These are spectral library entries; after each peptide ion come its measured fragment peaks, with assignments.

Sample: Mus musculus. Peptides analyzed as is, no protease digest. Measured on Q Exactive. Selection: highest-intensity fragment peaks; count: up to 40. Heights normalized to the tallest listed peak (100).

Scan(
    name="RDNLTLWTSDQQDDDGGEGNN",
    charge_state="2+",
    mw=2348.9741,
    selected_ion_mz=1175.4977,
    Mz=[110.071, 126.055, 129.102, 133.060, 136.075, 138.054, 168.065, 204.086, 244.092, 247.103, 304.125, 343.135, 386.178, 471.267, 499.262, 547.207, 600.308, 669.363, 685.399, 713.392, 871.474, 899.471, 956.489, 972.521, 982.493, 1000.520, 1087.556, 1130.373, 1202.580, 1330.649, 1331.630, 1433.497, 1458.697, 1573.712, 1574.705, 1637.586, 1688.729, 1803.800, 1804.769, 2046.818],
    h=[6, 7, 14, 12, 8, 21, 10, 17, 7, 8, 8, 6, 8, 13, 20, 7, 34, 8, 28, 96, 32, 100, 11, 13, 7, 42, 18, 7, 43, 12, 10, 6, 10, 8, 10, 6, 7, 8, 10, 7],
    assignment=["", "", "", "y1", "", "", "", "", "int. DQ", "y2", "y3", "", "b3", "a4", "b4", "y6", "b5", "", "a6", "b6", "a7", "b7", "", "a8", "", "b8", "b9", "", "b10", "", "", "y14-H2O", "b12", "b13", "b13 iso1", "y15", "", "", "", ""]
)
Certainty: confident, 99%

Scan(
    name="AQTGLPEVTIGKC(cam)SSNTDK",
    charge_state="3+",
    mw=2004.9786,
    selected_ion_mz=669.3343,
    Mz=[102.055, 110.072, 120.081, 129.102, 136.075, 166.050, 183.076, 199.108, 200.103, 227.102, 246.123, 301.150, 311.145, 326.170, 359.027, 361.026, 409.207, 595.254, 655.321, 759.369, 811.319, 895.440, 996.439, 1109.519, 1210.579, 1310.662, 1338.660, 1438.687, 1499.706, 1535.708, 1535.731, 1648.812, 1705.838, 1806.884, 1841.845, 1898.921, 1916.905, 1916.939, 1970.939, 1987.981],
    h=[3, 13, 9, 22, 5, 4, 14, 3, 19, 9, 5, 3, 7, 7, 4, 4, 3, 3, 4, 6, 5, 4, 16, 6, 9, 5, 21, 3, 3, 4, 100, 6, 21, 53, 5, 7, 4, 6, 16, 14],
    assignment=["imm. E", "", "", "y1-H2O", "", "", "b2-NH3", "int. PE-CO", "b2", "int. PE", "", "b3", "", "int. PEV", "", "", "", "", "y12 2+", "y14-H2O 2+", "y7", "y17-NH3 2+", "y9", "y10", "y11", "", "b13-NH3", "y13", "", "", "y14", "y15", "y16", "y17", "b18-H2O", "", "", "y18-H2O", "", ""]
)
Certainty: confident, 99%